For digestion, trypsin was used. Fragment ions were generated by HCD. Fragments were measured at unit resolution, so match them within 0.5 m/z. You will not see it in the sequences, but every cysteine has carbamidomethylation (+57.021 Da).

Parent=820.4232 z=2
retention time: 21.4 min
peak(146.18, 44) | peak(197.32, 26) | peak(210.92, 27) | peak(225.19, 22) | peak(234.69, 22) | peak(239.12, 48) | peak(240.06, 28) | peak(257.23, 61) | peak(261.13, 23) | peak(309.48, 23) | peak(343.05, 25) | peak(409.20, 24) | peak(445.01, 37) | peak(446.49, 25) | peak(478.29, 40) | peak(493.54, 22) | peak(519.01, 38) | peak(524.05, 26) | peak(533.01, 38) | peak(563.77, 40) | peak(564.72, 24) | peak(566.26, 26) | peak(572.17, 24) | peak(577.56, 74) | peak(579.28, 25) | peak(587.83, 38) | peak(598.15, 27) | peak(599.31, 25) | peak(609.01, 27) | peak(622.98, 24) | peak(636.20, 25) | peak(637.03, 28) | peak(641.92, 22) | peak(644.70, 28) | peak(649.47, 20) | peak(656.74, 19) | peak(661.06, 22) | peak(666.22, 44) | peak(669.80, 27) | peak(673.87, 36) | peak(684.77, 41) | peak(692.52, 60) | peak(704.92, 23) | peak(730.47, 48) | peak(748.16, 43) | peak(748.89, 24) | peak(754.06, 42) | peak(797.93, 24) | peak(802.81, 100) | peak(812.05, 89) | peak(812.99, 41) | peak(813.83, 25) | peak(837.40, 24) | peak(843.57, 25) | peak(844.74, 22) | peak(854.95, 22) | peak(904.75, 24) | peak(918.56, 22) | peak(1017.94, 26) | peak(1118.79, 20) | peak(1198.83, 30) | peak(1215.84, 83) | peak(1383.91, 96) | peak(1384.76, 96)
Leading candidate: QQPAPTVHTTTTTTR (0.99)
Chemical formula: C68H114N22O25; Monoisotopic mass: 1638.8325 Da; Precursor mass error: -0.4 ppm; Bonds covered: 6 of 14; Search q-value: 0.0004; Protein: WGxxGxxG-CTERM domain-containing protein (DR_1067, Q9RVG2); Taxon: Deinococcus radiodurans; Neutral mass: 1638.832 Da; Residues the ladder does not order: P3-A4, T6-V7, H8-T10, T12-R15
Fragment ions:
- 239.12: b2-H2O
- 257.23: b2
- 478.29: y4
- 579.28: y5
- 692.52: y13++
- 918.56: y8
- 1118.79: y10
- 1215.84: y11
- 1383.91: y13
- 1384.76: y13 M+1